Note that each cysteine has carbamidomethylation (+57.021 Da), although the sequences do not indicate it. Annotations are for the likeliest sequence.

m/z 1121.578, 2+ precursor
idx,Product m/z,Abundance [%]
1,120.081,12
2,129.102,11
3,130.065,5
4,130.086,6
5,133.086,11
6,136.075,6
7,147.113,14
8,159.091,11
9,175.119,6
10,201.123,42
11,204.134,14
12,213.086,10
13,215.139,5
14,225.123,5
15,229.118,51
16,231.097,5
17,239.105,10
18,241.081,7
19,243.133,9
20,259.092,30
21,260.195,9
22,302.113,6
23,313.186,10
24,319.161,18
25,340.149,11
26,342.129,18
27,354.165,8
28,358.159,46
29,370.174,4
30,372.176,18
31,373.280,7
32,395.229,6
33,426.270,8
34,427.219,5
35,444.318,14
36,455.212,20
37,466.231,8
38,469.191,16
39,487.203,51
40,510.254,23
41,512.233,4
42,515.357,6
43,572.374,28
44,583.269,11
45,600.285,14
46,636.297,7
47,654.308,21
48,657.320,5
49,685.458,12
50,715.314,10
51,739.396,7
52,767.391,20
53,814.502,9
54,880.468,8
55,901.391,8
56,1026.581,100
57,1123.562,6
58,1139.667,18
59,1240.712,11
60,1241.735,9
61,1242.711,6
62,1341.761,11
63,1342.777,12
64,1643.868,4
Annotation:
y1-H2O: 129.10
y1-NH3: 130.09
y1: 147.11
immonium W: 159.09
a2: 201.12
int PD: 213.09
int TL: 215.14
int LE-H2O: 225.12
b2: 229.12
int EE-CO: 231.10
int EE-H2O: 241.08
int LE: 243.13
int EE: 259.09
y2: 260.20
int DW: 302.11
int IGAA: 313.19
b3-H2O: 340.15
int PDE: 342.13
int LEE-H2O: 354.17
b3: 358.16
int LEE: 372.18
y3: 373.28
int TLPD: 427.22
y4: 444.32
int LPDE: 455.21
b4-H2O: 469.19
b4: 487.20
int PDEIG: 512.23
y5: 515.36
y6: 572.37
int PDEIGA: 583.27
b5: 600.29
y7: 685.46
b6: 715.31
y8: 814.50
b7: 901.39
y10: 1026.58
y11: 1139.67
y12: 1240.71
y13: 1341.76
Assignment: DLEELDWTTLPDEIGAALLK
Probability correct: 0.99
Monoisotopic mass: 2241.1416 Da; Species: Spodoptera frugiperda; Observed mass: 2241.141 Da

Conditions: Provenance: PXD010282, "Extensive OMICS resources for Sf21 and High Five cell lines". Organisms in this study: Spodoptera frugiperda and Trichoplusia ni. Conditions of this sample: strain: Sf21; material: cells; extract: tryptic peptides, high pH reversed-phase prefractionated; method: MaxQuant Andromeda peak list, HCD FTMS. The proteins had been digested by trypsin. The software merged each recognised isotope cluster into one peak at charge 1.